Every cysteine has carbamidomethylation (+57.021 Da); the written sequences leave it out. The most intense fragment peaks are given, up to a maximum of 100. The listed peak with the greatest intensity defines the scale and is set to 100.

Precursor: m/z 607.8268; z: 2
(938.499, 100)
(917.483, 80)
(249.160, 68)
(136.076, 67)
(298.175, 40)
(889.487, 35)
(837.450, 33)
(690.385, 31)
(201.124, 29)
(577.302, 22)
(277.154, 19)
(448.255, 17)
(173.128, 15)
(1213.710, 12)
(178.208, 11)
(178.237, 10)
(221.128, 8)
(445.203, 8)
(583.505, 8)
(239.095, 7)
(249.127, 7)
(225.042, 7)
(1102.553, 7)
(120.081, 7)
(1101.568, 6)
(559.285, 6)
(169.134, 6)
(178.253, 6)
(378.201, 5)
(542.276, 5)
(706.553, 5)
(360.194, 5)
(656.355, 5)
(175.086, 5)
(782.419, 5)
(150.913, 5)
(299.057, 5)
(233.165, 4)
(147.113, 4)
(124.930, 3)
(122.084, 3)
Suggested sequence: LYTFIEW[Oxidation]VK (favoured, 75%); or another sequence or form (outside chance, 25%)
Neutral mass: 1213.639 Da
Fragment assignments: imm F = 120.081; imm Y = 136.076; y1 = 147.113; a2 = 249.160; b2 = 277.154; b3-H2O = 360.194; b3 = 378.201; y3 = 448.255; y8-H2O^2+ = 542.276; y4-H2O = 559.285; y4 = 577.302; y5 = 690.385; y6 = 837.450; y7 = 938.499; y8 = 1101.568

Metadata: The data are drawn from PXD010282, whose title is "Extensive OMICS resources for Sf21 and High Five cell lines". Species listed for the study: Spodoptera frugiperda and Trichoplusia ni. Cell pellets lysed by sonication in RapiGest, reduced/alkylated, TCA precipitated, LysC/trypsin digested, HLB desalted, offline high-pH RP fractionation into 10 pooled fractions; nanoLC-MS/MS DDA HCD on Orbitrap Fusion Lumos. The sample: strain: High Five; material: cells; extract: tryptic peptides, high pH reversed-phase prefractionated; method: MaxQuant Andromeda peak list, HCD FTMS. Peptides were produced with trypsin as the protease. Charge deconvolution was applied to those fragments whose charge was readable.